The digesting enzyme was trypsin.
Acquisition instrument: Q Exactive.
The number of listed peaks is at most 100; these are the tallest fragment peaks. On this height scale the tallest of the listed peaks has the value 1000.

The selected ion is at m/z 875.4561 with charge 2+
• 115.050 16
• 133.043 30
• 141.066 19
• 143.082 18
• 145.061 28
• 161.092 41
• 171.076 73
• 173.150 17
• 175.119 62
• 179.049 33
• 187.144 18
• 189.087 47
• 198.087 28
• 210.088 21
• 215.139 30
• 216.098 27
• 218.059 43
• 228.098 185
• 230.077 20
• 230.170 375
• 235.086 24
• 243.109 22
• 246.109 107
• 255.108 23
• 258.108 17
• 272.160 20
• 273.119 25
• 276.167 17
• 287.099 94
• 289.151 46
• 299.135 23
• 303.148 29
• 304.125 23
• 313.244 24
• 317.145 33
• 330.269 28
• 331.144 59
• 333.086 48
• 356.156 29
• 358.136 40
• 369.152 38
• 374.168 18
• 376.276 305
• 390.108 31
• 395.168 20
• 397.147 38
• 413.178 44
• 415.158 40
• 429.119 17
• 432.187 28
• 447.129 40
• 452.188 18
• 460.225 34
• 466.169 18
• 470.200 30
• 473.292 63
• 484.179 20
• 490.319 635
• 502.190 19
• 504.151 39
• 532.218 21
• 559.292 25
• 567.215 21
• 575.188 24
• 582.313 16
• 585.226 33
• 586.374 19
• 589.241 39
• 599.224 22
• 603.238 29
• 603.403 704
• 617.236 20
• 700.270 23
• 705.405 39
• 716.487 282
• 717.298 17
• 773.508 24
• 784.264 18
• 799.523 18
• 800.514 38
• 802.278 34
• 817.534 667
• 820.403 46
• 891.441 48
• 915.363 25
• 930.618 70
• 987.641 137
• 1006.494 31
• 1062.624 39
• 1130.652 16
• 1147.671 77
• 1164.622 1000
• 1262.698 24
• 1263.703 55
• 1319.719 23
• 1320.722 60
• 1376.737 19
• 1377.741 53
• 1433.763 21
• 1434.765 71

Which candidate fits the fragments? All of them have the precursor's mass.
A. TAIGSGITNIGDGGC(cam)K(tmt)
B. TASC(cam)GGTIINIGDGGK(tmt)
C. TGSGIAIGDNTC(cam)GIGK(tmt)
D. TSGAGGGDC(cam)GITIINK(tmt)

Candidate D, TSGAGGGDC(cam)GITIINK(tmt). Looking at matched b and y ions, we get 1 for A, 2 for B, 3 for C and 17 for D.

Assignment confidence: 99%
Identified fragments: int(GG) = 115.050, Imm-C(cam) = 133.043, int(SG) = 145.061, a2 = 161.092, b2-H2O = 171.076, int(IT-CO) = 187.144, b2 = 189.087, int(SGA-H2O) = 198.087, int(IT) = 215.139, int(SGA) = 216.098, int(C(cam)G) = 218.059, b3-H2O = 228.098, int(GGD) = 230.077, whole tag = 230.170, int(GAGG) = 243.109, b3 = 246.109, int(GIT) = 272.160, int(SGAG) = 273.119, int(GGGD) = 287.099, a4 = 289.151, b4-H2O = 299.135, b4 = 317.145, int(C(cam)GI) = 331.144, int(GDC(cam)) = 333.086, b5-H2O = 356.156, b5 = 374.168, y1 = 376.276, int(GGDC(cam)) = 390.108, b6-H2O = 413.178, b7-H2O = 470.200, y2-NH3 = 473.292, y2 = 490.319, b8-H2O = 585.226, y3-NH3 = 586.374, b8 = 603.238, y3 = 603.403, y4 = 716.487, y5-H2O = 799.523, y5-NH3 = 800.514, b10-H2O = 802.278, y5 = 817.534, b11-H2O = 915.363, y6 = 930.618, y7 = 987.641, y8-NH3 = 1130.652, y8 = 1147.671, y9 = 1262.698, y10 = 1319.719, y11 = 1376.737, y12 = 1433.763